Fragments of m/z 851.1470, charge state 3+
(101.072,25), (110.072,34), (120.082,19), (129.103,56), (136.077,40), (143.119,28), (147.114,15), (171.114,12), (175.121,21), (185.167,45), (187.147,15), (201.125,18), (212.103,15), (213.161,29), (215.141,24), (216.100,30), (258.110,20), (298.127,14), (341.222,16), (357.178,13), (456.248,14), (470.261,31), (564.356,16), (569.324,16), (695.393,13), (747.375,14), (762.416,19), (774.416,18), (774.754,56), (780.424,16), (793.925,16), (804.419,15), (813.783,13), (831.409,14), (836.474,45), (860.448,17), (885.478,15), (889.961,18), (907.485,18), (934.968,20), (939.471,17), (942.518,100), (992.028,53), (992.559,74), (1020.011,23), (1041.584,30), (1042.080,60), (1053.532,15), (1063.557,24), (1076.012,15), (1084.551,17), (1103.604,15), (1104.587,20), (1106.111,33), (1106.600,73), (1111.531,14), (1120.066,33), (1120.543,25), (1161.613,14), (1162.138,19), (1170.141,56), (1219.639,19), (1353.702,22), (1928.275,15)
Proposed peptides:
* IVQEVVPDLRESIGATIEKEVAR [very likely, 90%]
Mods: none
Calculated mass: 2550.4017 Da
Error: +6.8 ppm
Explained intensity: 35%
Backbone bonds with an ion: 7 of 22
From protein: Uncharacterized protein (C3Y92_10690, A0A4P6HKB6)
Measured neutral mass: 2550.419 Da
Order not fixed by the main ion series: I1-V2, P7-D8, L9-A22
Fragment matches: 175.121 (y1), 836.474 (y15^2+), 942.518 (y17^2+), 1041.584 (y19^2+), 1106.111 (y20^2+), 1170.141 (y21^2+), 780.424 (y21^3+), 213.161 (b2), 341.222 (b3), 470.261 (b4), 569.324 (b5), 456.248 (y4-18), 885.478 (y16-17^2+), 1161.613 (y21-17^2+), 185.167 (a2), 357.178 (internal VQE), 101.072 (imm(Q)), 1042.080 (y19^2+ isotope)

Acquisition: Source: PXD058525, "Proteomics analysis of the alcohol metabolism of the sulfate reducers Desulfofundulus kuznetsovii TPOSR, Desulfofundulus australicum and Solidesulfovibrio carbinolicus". Conditions of this sample: material: cells; genotype: wild type; treatment: electron donor: methanol; dose: 20 mM; medium: sulfate basal medium with cobalt and vitamin B12; time: mid-exponential phase. Protease: trypsin. The measurements used Orbitrap Exploris 480 as the mass spectrometer and HCD for fragmentation.